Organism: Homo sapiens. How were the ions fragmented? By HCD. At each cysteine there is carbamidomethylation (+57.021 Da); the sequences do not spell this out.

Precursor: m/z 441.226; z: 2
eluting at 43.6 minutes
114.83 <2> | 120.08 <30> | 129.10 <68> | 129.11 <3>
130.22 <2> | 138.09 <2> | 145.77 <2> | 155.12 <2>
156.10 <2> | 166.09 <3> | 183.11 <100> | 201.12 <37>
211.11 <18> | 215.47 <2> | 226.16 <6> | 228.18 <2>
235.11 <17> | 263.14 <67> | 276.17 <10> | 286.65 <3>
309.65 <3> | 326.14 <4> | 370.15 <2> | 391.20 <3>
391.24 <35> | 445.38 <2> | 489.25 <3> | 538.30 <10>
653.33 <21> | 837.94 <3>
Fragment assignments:
m/z 166.09: y1
m/z 263.14: y2
m/z 391.24: y3
m/z 538.30: y4
m/z 653.33: y5
m/z 211.11: b2-H2O
m/z 326.14: b3-H2O
m/z 201.12: a2
m/z 226.16: int(KP)
m/z 276.17: int(FK)
m/z 120.08: immonium F
Call: EVDFKPF [near certain]
PTMs: none
Protein: Histone acetyltransferase type B catalytic subunit (HAT1, O14929)
Protein's organism: Homo sapiens
Precursor neutral mass: 880.437 Da
Residues the ladder does not order: E1-V2